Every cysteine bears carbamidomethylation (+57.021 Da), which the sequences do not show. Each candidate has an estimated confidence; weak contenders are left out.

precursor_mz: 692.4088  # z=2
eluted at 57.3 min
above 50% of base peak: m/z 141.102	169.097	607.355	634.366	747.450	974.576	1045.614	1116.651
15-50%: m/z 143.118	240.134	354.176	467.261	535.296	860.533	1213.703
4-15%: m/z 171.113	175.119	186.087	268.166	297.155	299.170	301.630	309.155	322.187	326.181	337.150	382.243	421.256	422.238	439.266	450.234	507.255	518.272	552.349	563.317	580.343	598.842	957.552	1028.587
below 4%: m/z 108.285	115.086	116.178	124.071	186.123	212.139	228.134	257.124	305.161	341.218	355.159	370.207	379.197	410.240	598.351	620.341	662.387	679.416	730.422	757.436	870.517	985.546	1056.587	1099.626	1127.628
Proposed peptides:
  GIPAANLLVNVFR (confidence 99%)
Elemental formula: C64H106N18O16
Monoisotopic mass: 1382.8034 Da
Precursor error: -0.3 ppm
Measured neutral mass: 1382.803 Da
Labelled peaks: internal-PA-CO = 141.102, a2 = 143.118, internal-PA = 169.097, b2 = 171.113, y1 = 175.119, internal-AN = 186.087, internal-NL = 228.134, internal-PAA = 240.134, internal-AAN = 257.124, b3 = 268.166, internal-ANL = 299.170, y2-NH3 = 305.161, y2 = 322.187, internal-NLL = 341.218, internal-PAAN = 354.176, internal-AANL = 370.207, a5 = 382.243, b5 = 410.240, y3 = 421.256, internal-PAANL = 467.261, b6-NH3 = 507.255, y4-NH3 = 518.272, y4 = 535.296, internal-PAANLL = 580.343, y11-NH3++ = 598.842, y11++ = 607.355, b7-NH3 = 620.341, y5 = 634.366, y6-NH3 = 730.422, y6 = 747.450, y7 = 860.533, y8-NH3 = 957.552, y8 = 974.576, y9-NH3 = 1028.587, y9 = 1045.614, y10-NH3 = 1099.626, y10 = 1116.651, y11 = 1213.703

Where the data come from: Species sampled: Xenopus laevis. Conditions of this sample: material: calvaria bone (frontoparietal); time: stage NF60 (metamorphic tadpole). The proteins underwent trypsin digestion. Measured on Q Exactive HF-X (HCD).